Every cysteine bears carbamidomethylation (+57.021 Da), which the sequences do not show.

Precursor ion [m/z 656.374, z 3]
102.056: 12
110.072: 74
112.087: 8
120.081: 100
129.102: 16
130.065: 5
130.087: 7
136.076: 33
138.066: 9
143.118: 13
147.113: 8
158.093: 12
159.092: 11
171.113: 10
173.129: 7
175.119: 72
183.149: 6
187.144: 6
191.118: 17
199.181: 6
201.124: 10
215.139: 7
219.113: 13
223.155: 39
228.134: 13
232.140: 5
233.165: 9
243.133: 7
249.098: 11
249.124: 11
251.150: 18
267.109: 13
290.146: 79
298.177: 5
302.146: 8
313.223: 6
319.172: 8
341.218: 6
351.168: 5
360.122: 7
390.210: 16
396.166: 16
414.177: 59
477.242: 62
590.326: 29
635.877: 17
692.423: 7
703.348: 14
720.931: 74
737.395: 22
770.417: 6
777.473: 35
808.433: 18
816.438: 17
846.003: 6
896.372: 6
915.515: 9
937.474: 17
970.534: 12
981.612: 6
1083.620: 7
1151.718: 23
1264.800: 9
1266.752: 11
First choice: FEHIGIGLLSLLLRDDR
Probability: 0.90
Modified residues: none | Calculated monoisotopic mass: 1966.1000 Da | Backbone bonds with an ion: 7 of 16 | Protein: Proteasome activator complex subunit 4 (PSME4, Q14997) | Measured neutral mass: 1966.100 Da
Annotation: immonium F = 120.081, y2 = 290.146, immonium H = 110.072, y13^2+ = 720.931, y1 = 175.119, b3 = 414.177, internal HI-CO = 223.155, y14^2+ = 777.473, internal HI = 251.150, y11^2+ = 635.877, b3-H2O = 396.166, internal GIG = 228.134, internal EH = 267.109, internal IG-CO = 143.118, immonium E = 102.056, y8-NH3 = 970.534, y1-NH3 = 158.093, internal EH-H2O = 249.098, a2 = 249.124, internal LS = 201.124, internal IG = 171.113, immonium R-NH3 = 112.087, y12^2+ = 692.423, y9-NH3 = 1083.620, internal LS-CO = 173.129, internal IGIG = 341.218, y6-NH3 = 770.417, y15^2+ = 846.003

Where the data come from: Origin (species): Homo sapiens. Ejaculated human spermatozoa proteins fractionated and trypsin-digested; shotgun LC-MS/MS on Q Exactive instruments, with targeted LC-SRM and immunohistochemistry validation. Recorded for this sample: material: ejaculated spermatozoa. The proteins were cleaved with trypsin. The fragments were produced by HCD.